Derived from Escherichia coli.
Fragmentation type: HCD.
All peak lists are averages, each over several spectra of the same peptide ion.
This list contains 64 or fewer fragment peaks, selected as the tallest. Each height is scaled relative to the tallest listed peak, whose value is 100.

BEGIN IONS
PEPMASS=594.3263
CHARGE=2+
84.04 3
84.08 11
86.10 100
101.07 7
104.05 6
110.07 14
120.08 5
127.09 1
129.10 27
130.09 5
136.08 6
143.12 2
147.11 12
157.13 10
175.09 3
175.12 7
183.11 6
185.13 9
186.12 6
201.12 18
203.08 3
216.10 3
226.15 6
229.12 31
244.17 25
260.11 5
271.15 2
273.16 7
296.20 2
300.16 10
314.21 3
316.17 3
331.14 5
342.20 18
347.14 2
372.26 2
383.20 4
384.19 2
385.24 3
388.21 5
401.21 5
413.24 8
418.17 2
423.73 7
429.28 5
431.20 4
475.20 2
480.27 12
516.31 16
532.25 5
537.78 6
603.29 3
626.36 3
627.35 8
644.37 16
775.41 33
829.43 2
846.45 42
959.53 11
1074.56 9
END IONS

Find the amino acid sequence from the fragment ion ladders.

Precursor (2+) at m/z 594.3263: neutral mass 1186.638 Da.

y series read C-terminus first; origin at water plus a proton (19.018):
y1 147.11: +128.09 = K
y2 244.17: +97.06 = P
y3 372.26: +128.09 = K
y4 429.28: +57.02 = G
y5 516.31: +87.03 = S
y6 644.37: +128.06 = Q
y7 775.41: +131.04 = M
y8 846.45: +71.04 = A
y9 959.53: +113.08 = L/I
y10 1074.56: +115.03 = D
From the last y ion up to MH+: 113.09 = L/I

b-ion ladder, read starting at the N-terminus, from a single proton (1.007):
b2 229.12: +228.11 = a gap, perhaps D + L/I, or E + V, or M + P
b3 342.20: +113.08 = L/I
b4 413.24: +71.04 = A

The match is LDIAMQSGKPK (calculated mass 1186.638 Da). The ladders do not distinguish L from I.

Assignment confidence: 0.99
Identified fragments:
147.11,y1
244.17,y2
372.26,y3
429.28,y4
516.31,y5
644.37,y6
775.41,y7
388.21,y7(2+)
846.45,y8
423.73,y8(2+)
959.53,y9
480.27,y9(2+)
1074.56,y10
537.78,y10(2+)
229.12,b2
342.20,b3
413.24,b4
129.10,y1-H2O
130.09,y1-NH3
226.15,y2-H2O
626.36,y6-H2O
627.35,y6-NH3
829.43,y8-NH3
201.12,a2
314.21,a3
385.24,a4
157.13,int(IA-CO)
175.09,int(AM-CO)
185.13,int(IA)
186.12,int(GK)
203.08,int(AM)
216.10,int(QS)
260.11,int(MQ)
273.16,int(SGK)
300.16,int(DIA)
316.17,int(IAM)
331.14,int(AMQ)
347.14,int(MQS)
401.21,int(QSGK)
418.17,int(AMQS)
431.20,int(DIAM)
84.04,Q-NH3 immonium
84.08,K-NH3 immonium
86.10,L/I immonium
101.07,Q immonium
104.05,M immonium